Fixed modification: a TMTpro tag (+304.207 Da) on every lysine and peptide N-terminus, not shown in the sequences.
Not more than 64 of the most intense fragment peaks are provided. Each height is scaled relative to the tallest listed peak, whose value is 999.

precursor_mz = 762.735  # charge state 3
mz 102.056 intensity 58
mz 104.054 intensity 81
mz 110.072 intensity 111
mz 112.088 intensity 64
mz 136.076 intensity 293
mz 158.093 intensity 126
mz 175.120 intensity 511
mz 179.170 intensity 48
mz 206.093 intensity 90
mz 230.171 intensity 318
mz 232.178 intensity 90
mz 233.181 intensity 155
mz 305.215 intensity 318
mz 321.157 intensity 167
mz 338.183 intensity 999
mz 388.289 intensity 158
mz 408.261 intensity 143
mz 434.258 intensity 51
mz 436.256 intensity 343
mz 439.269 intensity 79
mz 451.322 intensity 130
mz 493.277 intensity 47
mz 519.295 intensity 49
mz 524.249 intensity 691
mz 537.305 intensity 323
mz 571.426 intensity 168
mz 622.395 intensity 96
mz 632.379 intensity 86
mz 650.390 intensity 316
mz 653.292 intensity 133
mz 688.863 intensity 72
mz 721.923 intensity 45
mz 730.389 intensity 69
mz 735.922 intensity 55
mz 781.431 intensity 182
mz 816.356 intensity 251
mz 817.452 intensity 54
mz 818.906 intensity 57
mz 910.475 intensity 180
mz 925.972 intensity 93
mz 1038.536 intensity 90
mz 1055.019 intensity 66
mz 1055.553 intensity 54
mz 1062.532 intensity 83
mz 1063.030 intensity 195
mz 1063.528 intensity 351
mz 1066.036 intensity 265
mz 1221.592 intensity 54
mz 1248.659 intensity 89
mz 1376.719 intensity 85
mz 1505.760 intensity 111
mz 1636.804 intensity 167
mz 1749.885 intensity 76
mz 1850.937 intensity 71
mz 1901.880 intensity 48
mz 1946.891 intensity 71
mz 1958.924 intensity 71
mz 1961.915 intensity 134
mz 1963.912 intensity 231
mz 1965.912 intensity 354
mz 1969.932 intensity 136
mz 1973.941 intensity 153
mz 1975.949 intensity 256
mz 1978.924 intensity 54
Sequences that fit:
#1 MTIMEQKYEGEYR (confidence 99%)
Backbone bonds with an ion: 11 of 12 | Source protein: ATP-binding cassette sub-family D member 3 (Abcd3, P55096) | Position in protein: 254-266 | Precursor neutral mass: 2285.183 Da | Residues the ladder does not order: G10-E11
Explained peaks: 175.120 y1 | 338.183 y2 | 524.249 y4 | 653.292 y5 | 816.356 y6 | 1248.659 y7 | 1376.719 y8 | 688.863 y8^2+ | 1505.760 y9 | 1636.804 y10 | 818.906 y10^2+ | 1749.885 y11 | 1850.937 y12 | 925.972 y12^2+ | 436.256 b1 | 537.305 b2 | 650.390 b3 | 781.431 b4 | 910.475 b5 | 1038.536 b6 | 735.922 b7^2+ | 817.452 b8^2+ | 158.093 y1-17 | 321.157 y2-17 | 519.295 b2-18 | 632.379 b3-18 | 408.261 a1 | 622.395 a3 | 102.056 immonium E | 104.054 immonium M | 112.088 immonium R-17 | 136.076 immonium Y | 305.215 whole tag

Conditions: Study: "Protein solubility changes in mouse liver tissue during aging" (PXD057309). The sample was sourced from Mus musculus. The protein sample was treated with trypsin for digestion. Acquisition: HCD on Orbitrap Exploris 480.